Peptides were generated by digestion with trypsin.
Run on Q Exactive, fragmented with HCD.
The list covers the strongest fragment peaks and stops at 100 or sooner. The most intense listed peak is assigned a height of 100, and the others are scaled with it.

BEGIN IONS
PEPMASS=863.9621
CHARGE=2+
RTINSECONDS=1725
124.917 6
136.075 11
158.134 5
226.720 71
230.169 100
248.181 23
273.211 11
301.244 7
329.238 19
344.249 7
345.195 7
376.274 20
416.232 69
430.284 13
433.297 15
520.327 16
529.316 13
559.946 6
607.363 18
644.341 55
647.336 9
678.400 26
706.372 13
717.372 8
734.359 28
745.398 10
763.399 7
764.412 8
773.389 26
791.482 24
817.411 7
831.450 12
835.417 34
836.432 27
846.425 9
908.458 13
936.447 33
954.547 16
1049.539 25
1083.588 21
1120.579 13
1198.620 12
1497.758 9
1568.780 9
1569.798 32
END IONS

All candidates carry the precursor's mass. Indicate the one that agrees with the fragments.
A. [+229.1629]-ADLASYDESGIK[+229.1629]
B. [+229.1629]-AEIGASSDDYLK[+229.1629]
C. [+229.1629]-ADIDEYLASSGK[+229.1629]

C ([+229.1629]-ADIDEYLASSGK[+229.1629]).

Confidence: 0.99
Labelled peaks: 136.075 is immonium Y, 230.169 is tag ion, 273.211 is a1, 376.274 is y1, 416.232 is b2, 433.297 is y2, 520.327 is y3, 529.316 is b3, 607.363 is y4, 644.341 is b4, 647.336 is y10-H2O++, 678.400 is y5, 745.398 is a5, 773.389 is b5, 791.482 is y6, 908.458 is a6, 936.447 is b6, 954.547 is y7, 1049.539 is b7, 1083.588 is y8, 1120.579 is b8, 1198.620 is y9